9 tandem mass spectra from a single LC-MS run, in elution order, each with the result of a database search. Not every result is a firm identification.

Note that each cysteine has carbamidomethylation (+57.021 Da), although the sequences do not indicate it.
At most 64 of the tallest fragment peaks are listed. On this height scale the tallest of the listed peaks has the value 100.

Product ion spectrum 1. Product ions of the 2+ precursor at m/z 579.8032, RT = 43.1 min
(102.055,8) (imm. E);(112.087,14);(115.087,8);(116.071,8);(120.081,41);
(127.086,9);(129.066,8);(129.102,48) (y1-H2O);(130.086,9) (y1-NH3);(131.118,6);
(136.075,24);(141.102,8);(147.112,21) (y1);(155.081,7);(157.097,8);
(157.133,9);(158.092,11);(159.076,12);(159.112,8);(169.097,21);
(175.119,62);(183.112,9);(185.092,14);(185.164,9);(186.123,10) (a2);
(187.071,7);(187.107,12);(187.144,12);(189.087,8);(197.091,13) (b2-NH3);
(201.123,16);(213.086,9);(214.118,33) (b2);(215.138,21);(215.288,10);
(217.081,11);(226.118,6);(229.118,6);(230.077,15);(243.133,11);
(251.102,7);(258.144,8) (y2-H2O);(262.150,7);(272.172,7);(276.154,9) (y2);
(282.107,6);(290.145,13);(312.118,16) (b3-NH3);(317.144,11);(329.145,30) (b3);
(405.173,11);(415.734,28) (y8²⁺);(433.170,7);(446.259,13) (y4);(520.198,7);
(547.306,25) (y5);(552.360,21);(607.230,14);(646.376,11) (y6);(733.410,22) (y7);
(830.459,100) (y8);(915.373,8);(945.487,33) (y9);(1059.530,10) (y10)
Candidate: VNDPSVTGLEK, 75%

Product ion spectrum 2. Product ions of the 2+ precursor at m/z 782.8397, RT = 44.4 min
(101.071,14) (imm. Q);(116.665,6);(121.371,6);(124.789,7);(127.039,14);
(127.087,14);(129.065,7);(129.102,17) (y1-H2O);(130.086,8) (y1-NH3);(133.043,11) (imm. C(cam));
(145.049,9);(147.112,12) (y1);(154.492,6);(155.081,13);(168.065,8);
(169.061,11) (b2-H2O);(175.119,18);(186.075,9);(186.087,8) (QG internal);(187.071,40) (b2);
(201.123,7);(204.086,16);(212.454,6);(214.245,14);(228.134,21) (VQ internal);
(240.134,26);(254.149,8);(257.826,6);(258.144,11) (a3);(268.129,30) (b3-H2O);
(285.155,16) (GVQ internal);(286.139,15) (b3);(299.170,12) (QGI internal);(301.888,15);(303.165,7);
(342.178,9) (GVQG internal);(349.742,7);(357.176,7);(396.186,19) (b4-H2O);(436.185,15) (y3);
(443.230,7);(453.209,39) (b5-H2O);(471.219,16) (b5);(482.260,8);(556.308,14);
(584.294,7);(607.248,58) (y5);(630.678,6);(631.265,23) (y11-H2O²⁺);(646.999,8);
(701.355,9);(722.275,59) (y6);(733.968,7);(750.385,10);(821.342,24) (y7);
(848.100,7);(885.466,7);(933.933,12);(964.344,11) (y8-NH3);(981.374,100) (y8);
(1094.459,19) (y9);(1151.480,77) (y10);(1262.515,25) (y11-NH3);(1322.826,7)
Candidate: EGVQGICVN[+0.9840]GNCEK, 99%
Molecular formula: C61H101N19O25S2; Theoretical neutral mass: 1563.6657 Da; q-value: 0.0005; Species: Stylophora pistillata

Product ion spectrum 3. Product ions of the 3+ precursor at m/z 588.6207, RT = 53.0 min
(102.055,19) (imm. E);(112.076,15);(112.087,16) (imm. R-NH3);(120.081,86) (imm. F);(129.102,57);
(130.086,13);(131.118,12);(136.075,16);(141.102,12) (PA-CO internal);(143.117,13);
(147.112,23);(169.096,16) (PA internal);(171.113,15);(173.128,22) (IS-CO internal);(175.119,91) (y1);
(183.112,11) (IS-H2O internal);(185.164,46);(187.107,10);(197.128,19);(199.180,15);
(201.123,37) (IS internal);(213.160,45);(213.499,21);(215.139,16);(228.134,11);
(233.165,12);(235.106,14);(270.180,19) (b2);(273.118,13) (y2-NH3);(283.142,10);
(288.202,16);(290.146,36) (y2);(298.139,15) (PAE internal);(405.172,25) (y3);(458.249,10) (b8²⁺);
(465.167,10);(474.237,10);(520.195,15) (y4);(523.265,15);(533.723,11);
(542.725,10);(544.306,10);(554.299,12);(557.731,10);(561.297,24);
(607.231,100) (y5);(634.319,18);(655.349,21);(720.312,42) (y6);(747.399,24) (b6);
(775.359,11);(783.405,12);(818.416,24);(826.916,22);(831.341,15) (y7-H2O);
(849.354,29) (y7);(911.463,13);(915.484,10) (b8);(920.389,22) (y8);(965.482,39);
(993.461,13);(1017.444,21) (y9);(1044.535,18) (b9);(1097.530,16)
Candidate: IK[+27.9949]SKDFPAEISDDDR, 70%; [+27.9949]-IKSKDFPAEISDDDR, 15%; IKSK[+27.9949]DFPAEISDDDR, 5%
Species: Stylophora pistillata

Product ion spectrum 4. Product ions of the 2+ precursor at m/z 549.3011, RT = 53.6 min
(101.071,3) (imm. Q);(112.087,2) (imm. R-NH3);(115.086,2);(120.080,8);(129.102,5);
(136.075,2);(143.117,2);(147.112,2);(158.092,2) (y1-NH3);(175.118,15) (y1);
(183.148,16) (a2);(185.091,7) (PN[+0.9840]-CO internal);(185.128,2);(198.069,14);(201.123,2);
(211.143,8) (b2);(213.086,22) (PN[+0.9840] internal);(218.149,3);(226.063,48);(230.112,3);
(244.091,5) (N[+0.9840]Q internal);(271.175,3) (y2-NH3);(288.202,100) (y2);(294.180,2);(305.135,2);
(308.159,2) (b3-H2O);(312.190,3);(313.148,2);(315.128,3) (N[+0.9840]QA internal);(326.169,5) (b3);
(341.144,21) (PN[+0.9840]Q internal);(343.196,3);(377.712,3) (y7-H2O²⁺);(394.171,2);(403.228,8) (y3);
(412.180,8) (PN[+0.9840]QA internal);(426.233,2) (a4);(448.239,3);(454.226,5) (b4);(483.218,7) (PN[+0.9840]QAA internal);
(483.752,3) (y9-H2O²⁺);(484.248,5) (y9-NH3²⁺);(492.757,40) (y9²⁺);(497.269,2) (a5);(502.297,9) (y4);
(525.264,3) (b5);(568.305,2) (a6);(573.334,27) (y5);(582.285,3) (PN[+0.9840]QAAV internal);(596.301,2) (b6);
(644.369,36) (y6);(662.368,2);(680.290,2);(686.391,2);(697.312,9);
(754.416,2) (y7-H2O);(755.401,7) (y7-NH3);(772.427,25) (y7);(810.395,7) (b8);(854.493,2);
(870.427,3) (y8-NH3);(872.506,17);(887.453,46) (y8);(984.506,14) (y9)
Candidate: LPN[+0.9840]QAAVDLR, 99%
Molecular formula: C47H80N14O16; Theoretical neutral mass: 1096.5877 Da; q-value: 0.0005; Species: Stylophora pistillata

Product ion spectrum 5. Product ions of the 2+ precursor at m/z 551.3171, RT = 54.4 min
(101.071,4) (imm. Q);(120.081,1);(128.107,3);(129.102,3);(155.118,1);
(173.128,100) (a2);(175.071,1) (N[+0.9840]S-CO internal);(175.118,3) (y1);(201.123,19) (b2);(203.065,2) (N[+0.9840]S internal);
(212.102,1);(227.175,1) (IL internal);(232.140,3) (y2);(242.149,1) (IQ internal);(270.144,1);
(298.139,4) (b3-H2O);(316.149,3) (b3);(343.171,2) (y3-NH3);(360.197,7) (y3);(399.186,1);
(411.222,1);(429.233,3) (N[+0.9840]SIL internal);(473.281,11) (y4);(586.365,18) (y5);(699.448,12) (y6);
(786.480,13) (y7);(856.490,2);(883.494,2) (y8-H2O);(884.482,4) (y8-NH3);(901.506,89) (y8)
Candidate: TVN[+0.9840]SILIQGR, 99%
Molecular formula: C47H84N14O16; Theoretical neutral mass: 1100.6190 Da; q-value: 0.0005; Species: Stylophora pistillata

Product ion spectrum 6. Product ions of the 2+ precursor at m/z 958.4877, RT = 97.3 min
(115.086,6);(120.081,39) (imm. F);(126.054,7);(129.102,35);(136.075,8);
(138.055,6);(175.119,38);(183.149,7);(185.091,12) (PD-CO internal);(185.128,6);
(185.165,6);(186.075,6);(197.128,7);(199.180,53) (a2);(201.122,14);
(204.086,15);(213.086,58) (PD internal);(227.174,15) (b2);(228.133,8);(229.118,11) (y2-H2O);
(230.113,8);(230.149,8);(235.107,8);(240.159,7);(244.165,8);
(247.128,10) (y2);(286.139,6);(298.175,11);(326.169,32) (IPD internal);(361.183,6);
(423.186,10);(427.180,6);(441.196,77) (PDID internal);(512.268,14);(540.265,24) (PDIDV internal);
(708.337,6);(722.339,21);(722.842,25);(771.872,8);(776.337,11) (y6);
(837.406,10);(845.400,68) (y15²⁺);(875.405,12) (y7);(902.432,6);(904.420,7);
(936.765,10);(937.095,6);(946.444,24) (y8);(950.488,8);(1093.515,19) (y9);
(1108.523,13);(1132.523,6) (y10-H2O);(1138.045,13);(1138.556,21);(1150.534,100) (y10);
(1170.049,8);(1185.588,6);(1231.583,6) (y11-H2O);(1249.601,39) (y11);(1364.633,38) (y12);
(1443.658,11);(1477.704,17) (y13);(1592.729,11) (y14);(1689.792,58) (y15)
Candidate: IIPDIDVGFAVRDEEVE, 99%
Molecular formula: C85H134N20O30; Theoretical neutral mass: 1914.9575 Da; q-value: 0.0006

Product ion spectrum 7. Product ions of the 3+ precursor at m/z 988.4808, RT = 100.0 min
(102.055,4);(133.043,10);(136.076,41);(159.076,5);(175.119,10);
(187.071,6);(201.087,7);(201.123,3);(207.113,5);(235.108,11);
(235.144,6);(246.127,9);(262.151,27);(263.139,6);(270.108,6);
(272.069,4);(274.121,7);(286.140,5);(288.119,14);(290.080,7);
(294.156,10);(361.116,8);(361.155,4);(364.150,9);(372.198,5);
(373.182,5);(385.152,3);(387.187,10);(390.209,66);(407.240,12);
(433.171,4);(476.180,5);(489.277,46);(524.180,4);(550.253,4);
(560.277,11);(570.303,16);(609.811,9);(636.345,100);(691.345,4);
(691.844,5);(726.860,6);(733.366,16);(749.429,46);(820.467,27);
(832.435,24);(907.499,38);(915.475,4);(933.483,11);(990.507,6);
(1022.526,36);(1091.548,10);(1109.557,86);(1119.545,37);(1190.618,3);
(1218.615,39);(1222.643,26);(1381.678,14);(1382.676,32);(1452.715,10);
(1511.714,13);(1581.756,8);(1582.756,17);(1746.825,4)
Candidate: none found

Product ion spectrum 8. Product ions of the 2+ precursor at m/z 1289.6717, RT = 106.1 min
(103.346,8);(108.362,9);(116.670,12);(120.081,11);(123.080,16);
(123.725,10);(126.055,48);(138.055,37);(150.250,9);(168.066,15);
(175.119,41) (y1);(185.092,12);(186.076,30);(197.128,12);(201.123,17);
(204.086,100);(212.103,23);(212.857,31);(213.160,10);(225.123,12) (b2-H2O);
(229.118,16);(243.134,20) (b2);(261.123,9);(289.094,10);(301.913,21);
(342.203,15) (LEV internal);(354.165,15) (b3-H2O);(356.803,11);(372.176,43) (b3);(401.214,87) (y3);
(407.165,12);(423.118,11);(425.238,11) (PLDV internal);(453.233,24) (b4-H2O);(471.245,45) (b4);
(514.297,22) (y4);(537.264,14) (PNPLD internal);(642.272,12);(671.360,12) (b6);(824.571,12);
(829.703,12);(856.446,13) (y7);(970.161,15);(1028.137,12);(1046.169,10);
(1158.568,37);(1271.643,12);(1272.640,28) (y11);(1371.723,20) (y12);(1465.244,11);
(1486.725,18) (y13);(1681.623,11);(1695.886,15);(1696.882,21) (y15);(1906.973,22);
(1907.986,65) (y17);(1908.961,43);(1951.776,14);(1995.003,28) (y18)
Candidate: ELEVISPNPLDVISTN[+0.9840]VNEIPER, 25%

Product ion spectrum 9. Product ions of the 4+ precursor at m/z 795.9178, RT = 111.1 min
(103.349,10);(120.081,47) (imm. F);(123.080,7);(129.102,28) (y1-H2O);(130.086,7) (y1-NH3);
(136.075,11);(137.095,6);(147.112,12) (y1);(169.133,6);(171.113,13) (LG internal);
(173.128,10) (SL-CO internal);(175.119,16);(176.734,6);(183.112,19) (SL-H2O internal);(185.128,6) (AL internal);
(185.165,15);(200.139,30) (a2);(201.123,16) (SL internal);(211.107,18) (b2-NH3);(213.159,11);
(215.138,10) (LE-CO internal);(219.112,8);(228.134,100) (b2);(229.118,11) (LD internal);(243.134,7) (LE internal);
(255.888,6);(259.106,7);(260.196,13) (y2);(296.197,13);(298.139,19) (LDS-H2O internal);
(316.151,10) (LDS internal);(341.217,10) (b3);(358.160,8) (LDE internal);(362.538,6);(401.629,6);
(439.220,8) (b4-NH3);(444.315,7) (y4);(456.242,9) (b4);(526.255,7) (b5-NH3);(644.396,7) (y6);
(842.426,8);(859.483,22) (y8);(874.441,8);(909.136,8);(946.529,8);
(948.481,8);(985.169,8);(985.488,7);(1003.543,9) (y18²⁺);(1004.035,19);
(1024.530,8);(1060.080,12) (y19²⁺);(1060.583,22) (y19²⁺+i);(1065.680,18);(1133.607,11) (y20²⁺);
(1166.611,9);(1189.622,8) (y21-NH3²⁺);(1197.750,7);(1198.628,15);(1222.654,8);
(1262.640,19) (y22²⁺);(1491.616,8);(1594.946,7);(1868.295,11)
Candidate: INLDSLEEM[+15.9949]LDELGKLEFSKSQAEALIK via the M+1 peak, 90%
Molecular formula: C139H231N33O49S; Theoretical neutral mass: 3178.6319 Da; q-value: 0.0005; Species: Stylophora pistillata

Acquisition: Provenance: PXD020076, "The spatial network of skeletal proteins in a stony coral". Source organism: Stylophora pistillata. Conditions of this sample: material: skeleton (cleaned skeletal powder); treatment: BS3 cross-linking; extract: EDTA-insoluble skeletal organic matrix. For digestion, trypsin was used. The experiment used Q Exactive HF as its mass spectrometer.